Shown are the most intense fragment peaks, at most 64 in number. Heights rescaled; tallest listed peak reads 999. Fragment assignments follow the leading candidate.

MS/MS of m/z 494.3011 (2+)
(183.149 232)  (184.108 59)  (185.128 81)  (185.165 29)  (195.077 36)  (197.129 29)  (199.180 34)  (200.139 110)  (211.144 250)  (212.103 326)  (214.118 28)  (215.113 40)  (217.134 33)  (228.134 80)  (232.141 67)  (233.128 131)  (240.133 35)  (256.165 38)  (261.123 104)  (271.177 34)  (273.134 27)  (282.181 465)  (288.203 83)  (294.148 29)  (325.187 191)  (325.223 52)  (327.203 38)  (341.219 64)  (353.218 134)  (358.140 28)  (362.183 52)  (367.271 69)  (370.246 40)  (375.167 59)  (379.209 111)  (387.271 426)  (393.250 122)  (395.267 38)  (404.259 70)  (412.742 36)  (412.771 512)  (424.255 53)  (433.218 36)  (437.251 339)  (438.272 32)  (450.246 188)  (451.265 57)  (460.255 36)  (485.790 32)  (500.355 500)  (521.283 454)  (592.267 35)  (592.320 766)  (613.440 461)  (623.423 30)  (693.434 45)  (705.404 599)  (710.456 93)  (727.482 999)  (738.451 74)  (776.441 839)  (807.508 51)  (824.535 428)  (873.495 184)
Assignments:
- y2 +LR, 288.203
- y3 +V, 387.271
- y4 +I, 500.355
- y5 +L, 613.440
- y6 +N, 727.482
- y7 +P, 824.535
- y7++, 412.771
- b2 +YP, 261.123
- b3 +N, 375.167
- y2-NH3, 271.177
- y3-NH3, 370.246
- y6-NH3, 710.456
- y7-NH3, 807.508
- y7-NH3++, 404.259
- b3-NH3, 358.140
- a2, 233.128
- p-NH3++, 485.790
- int PNL, 325.187
- int NLI, 341.219
- int PNLI, 438.272
Ranked matches:
1. YPNLIVLR [99%]
Elemental formula: C47H78N12O11; Precursor mass error: -3.7 ppm; Matched intensity: 40%; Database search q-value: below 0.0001; Organism: Chlorobaculum tepidum; Residues whose order the peaks leave open: L7-R8

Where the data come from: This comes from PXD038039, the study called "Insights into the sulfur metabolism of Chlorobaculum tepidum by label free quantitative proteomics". The sample is from Chlorobaculum tepidum TLS. The peptides come from proteins digested with trypsin. Which fragmentation method? HCD.